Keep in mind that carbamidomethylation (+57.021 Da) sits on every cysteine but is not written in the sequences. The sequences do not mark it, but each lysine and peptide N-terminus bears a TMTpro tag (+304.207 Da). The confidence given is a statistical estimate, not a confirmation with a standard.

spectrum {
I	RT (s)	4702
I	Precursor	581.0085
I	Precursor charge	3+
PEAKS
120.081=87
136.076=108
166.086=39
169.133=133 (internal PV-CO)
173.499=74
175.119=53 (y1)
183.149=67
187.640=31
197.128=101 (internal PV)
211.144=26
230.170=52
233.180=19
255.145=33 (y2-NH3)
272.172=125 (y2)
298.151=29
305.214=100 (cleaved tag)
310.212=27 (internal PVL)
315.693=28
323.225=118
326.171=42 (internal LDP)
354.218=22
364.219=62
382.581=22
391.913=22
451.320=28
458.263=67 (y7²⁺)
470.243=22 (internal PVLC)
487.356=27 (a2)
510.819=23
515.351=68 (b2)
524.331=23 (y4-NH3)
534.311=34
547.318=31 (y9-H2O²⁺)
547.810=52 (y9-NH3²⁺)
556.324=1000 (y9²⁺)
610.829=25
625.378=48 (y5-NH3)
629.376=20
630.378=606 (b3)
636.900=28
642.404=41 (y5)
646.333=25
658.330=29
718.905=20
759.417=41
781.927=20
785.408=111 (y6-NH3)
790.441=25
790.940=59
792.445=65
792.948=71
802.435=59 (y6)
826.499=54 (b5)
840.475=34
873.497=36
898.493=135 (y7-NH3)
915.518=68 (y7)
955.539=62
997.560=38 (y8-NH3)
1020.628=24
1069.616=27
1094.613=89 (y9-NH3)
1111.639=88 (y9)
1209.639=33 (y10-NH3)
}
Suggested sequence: PLDPVLCTLRPR
Assignment confidence: 90%
Next best: none
PTMs: only the fixed ones; Theoretical neutral mass: 1740.0041 Da; Precursor mass error: -0.2 ppm; Share of listed intensity explained: 69%; Backbone bonds with an ion: 7 of 11; Observed mass: 1740.004 Da; Order not fixed by the main ion series: P1-L2, P4-V5, T8-R10

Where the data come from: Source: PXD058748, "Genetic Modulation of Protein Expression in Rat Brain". Species sampled: Rattus norvegicus. Sample conditions: material: whole brain. Digestion protease: trypsin. Fragmentation by HCD; spectra measured on Orbitrap Fusion.